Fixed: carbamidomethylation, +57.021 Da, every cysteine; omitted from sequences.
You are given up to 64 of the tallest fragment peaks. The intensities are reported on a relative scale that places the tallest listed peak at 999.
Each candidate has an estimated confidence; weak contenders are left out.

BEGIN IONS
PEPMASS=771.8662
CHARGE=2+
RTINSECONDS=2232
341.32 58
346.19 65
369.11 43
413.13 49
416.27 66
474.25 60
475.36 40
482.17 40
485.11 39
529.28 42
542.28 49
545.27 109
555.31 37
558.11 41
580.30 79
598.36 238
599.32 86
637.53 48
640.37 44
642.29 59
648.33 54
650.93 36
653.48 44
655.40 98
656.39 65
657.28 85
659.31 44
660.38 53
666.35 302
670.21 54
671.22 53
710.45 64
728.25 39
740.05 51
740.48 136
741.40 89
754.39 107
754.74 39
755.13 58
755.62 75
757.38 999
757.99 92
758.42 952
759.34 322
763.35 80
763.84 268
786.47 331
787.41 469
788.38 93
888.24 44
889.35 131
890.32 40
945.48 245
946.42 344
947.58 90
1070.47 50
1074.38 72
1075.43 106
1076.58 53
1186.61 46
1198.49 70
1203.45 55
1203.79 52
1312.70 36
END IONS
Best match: IVQQEGMPDAQNGR
How sure: secure
Runners-up: none in contention
Formula: C62H103N21O23S
Precursor error: -5.0 ppm
Share of listed intensity explained: 36%
Cleavages seen: 8 of 13
From protein: RNA helicase (AB1Y20_015818, A0AB34JYU7)
Position in protein: 443-456
Species: Prymnesium parvum
Peak identities: 341.32 -> b3 | 346.19 -> y3 | 474.25 -> y4 | 545.27 -> y5 | 580.30 -> b5-H2O | 598.36 -> b5 | 599.32 -> b5+i | 642.29 -> y6-H2O | 655.40 -> b6 | 657.28 -> y12-H2O²⁺ or y12-NH3²⁺ | 660.38 -> y6 | 757.38 -> y7 | 763.84 -> prec-NH3²⁺ | 786.47 -> b7 | 945.48 -> y9 | 1312.70 -> y12-H2O

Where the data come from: The sample was taken from Prymnesium parvum. Sample details: strain: 12B1; material: lyophilized cell pellet; extract: tryptic peptides (urea/SDS lysate). Enzymatic digestion was performed using trypsin. These are CID spectra acquired on Orbitrap Fusion. The fragment scans are low resolution (about ±0.5 m/z).